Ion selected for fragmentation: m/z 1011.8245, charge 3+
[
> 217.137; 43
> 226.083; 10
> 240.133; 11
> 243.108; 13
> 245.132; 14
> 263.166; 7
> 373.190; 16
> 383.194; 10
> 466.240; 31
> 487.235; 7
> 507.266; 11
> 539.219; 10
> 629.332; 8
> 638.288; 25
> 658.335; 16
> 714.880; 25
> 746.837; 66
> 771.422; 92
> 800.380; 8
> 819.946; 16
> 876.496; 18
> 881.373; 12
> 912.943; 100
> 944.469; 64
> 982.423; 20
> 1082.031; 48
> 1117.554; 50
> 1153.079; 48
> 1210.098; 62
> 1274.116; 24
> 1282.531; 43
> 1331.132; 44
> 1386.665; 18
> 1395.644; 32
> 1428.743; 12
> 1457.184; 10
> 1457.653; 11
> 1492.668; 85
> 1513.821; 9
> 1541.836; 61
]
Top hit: MIQNQNAAFQPNQYQMLGGPGGYPPRR (prob. 0.90)
Elemental formula: C132H201N41O38S2 | Precursor error: +0.6 ppm | Backbone bonds with an ion: 11 of 26 | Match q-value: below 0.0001 | Species: Mus musculus | Order not shown by the fragments: M1-I2, F9-Q10, P11-Q15, M16-L17, G18-Y23, P24-R27
Peak identities: 944.469 y17 2+, 1210.098 y22 2+, 1117.554 y20 2+, 1082.031 y19 2+, 1153.079 y21 2+, 1331.132 y24 2+, 217.137 a2, 1274.116 y23 2+, 1386.665 y25-NH3 2+, 373.190 b3, 245.132 b2, 507.266 y10 2+, 629.332 y12 2+, 800.380 b7, 487.235 b4, 263.166 y4 2+

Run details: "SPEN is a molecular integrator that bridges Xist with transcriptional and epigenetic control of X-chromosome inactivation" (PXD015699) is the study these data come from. organism=Mus musculus. The sample: material: nuclear extract; extract: GFP-trap immunoprecipitate. enzyme=trypsin. Which instrument and fragmentation? Q Exactive HF-X and HCD.